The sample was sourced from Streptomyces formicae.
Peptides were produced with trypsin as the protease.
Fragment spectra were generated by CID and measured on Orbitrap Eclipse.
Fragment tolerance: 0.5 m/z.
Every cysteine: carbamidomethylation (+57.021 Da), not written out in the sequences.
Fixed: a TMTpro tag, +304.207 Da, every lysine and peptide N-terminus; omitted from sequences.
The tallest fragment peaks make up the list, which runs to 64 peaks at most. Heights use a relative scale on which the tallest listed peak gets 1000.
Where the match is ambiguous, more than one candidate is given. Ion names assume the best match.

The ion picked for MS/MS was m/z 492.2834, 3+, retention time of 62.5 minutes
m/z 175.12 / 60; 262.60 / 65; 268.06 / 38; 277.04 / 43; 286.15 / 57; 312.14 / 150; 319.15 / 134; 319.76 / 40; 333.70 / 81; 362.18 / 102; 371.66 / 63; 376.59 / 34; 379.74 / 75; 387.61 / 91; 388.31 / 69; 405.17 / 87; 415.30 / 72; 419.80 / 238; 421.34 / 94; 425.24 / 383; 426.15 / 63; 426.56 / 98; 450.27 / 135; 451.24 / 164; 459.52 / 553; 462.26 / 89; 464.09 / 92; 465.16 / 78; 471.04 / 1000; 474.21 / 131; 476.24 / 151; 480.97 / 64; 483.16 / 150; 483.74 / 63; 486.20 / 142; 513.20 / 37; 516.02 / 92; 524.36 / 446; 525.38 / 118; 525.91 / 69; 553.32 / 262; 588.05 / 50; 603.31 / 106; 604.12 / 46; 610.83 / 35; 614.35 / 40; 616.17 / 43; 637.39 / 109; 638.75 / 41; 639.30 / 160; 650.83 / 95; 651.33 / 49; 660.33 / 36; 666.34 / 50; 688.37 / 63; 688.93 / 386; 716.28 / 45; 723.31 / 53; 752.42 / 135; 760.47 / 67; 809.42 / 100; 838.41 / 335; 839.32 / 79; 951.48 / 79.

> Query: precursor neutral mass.
Neutral mass = 3 × (m/z − 1.00728) = 1473.828 Da.

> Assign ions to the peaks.
175.12 y1+ +R, 312.14 y2+ +H, 425.24 y3+ +I, 524.36 y4+ +V, 637.39 y5+ +I, 319.15 y5++, 752.42 y6+ +D, 809.42 y7+ +G, 405.17 y7++, 462.26 y8++ +L, 553.32 b2+ +TM(ox), 666.34 b3+ +L, 333.70 b3++, 723.31 b4+ +G, 362.18 b4++, 838.41 b5+ +D, 419.80 b5++, 951.48 b6+ +I, 476.24 b6++, 525.91 b7++ +V, 650.83 b9++ +IH, 426.15 y3+ 13C, 525.38 y4+ 13C, 839.32 b5+ 13C

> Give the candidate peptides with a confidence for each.
TM(ox)LGDIVIHR
Estimated confidence: confident

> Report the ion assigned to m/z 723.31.
m/z 723.31 is assigned as b4+, that is, the first 4 residues (TMLG), charge 1+.

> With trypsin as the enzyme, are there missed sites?
No site was missed.

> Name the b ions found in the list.
b2, b3, b4, b5, b6, b7 and b9.

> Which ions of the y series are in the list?
y1, y2, y3, y4, y5, y6, y7 and y8.